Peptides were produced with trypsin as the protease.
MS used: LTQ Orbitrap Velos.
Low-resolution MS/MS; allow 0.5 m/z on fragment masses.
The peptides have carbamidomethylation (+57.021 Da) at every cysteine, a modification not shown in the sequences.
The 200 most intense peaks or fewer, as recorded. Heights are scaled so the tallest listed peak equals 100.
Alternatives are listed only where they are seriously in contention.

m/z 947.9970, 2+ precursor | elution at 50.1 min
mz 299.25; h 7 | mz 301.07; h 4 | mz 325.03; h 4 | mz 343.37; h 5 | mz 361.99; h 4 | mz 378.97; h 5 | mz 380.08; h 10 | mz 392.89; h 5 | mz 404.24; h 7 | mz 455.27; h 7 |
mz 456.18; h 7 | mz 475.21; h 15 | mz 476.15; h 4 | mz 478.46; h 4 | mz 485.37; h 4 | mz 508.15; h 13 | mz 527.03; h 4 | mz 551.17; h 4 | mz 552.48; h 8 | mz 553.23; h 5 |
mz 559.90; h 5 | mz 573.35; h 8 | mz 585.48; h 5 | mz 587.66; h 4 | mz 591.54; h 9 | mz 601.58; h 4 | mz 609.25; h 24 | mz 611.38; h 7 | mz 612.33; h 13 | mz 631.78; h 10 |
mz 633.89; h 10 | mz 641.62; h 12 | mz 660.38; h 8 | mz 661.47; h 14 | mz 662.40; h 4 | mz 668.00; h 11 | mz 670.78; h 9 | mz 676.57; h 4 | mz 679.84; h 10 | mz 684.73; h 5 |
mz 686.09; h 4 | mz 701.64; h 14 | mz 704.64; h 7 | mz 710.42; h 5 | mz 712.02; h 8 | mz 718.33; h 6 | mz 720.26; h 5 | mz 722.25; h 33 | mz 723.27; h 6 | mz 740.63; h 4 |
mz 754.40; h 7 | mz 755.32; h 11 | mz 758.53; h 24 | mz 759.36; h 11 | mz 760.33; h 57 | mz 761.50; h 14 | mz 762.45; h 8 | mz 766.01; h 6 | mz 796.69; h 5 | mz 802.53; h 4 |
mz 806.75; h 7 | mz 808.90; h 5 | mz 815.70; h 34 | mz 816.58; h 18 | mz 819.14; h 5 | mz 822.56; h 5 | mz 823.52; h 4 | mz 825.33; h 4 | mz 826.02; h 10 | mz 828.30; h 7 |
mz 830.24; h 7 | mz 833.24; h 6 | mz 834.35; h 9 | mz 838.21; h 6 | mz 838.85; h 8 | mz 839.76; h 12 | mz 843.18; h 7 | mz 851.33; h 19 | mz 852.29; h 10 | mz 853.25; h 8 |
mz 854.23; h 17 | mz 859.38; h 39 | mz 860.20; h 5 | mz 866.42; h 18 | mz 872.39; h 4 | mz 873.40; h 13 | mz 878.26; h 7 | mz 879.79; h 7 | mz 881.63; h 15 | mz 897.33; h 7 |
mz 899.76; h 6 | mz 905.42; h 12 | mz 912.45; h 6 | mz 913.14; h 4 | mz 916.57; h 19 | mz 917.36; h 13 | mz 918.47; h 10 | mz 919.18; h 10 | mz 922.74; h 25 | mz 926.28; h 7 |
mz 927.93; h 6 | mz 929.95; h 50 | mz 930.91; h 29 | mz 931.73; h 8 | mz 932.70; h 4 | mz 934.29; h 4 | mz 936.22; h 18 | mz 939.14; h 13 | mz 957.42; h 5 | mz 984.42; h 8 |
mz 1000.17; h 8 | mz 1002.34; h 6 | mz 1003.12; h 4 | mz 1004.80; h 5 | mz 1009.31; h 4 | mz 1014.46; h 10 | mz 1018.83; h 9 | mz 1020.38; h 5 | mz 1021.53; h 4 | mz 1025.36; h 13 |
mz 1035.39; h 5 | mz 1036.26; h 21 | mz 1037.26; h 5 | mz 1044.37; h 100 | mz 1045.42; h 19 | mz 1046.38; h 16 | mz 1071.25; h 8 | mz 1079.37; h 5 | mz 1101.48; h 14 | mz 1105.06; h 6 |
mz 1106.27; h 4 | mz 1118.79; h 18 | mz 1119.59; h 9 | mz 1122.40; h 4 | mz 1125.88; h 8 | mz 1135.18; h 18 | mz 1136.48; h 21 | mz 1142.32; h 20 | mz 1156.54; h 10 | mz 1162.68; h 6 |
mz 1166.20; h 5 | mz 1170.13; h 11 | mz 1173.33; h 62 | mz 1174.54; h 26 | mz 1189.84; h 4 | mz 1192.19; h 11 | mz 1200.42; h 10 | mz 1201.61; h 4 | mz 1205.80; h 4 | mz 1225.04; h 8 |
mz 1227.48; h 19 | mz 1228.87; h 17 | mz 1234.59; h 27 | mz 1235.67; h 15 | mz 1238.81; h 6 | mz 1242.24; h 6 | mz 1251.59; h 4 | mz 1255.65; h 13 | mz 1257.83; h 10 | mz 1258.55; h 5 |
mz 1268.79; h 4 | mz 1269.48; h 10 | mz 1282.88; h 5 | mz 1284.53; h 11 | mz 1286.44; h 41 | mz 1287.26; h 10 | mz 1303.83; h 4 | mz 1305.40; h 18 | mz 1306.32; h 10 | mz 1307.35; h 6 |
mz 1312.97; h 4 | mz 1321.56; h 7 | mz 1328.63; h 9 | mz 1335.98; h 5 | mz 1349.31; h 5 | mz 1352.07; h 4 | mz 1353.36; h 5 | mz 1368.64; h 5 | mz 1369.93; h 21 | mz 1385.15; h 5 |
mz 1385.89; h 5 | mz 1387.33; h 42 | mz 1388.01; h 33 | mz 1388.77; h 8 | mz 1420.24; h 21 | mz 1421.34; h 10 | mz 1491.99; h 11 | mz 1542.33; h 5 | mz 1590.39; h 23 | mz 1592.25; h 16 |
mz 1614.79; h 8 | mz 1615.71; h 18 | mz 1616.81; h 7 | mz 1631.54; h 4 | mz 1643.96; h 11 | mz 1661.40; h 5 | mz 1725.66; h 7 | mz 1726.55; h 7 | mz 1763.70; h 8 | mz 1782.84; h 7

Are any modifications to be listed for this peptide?
No.

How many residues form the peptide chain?
It has 18 residues.

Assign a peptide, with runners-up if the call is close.
TYDKTLENAVVADAVASK, very strong

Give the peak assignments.
361.99 b3-H2O | 380.08 b3 | 404.24 y4 | 475.21 y5 | 476.15 y5 iso1 | 508.15 b4 | 609.25 b5 | 661.47 y7 | 662.40 y7 iso1 | 722.25 b6 | 723.27 b6 iso1 | 758.53 y15++ | 760.33 y8 | 761.50 y8 iso1 | 815.70 y16++ | 833.24 b7-H2O | 834.35 b7-NH3 | 851.33 b7 | 852.29 b7 iso1 | 859.38 y9 | 860.20 y9 iso1 | 912.45 y10-H2O | 939.14 precursor-H2O++ | 1036.26 b9 | 1037.26 b9 iso1 | 1044.37 y11 | 1045.42 y11 iso1 | 1173.33 y12 | 1234.59 b11 | 1235.67 b11 iso1 | 1286.44 y13 | 1287.26 y13 iso1 | 1305.40 b12 | 1306.32 b12 iso1 | 1387.33 y14

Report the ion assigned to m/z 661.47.
The peak at m/z 661.47 comes from y7, that is, the last 7 residues (ADAVASK), charge 1+.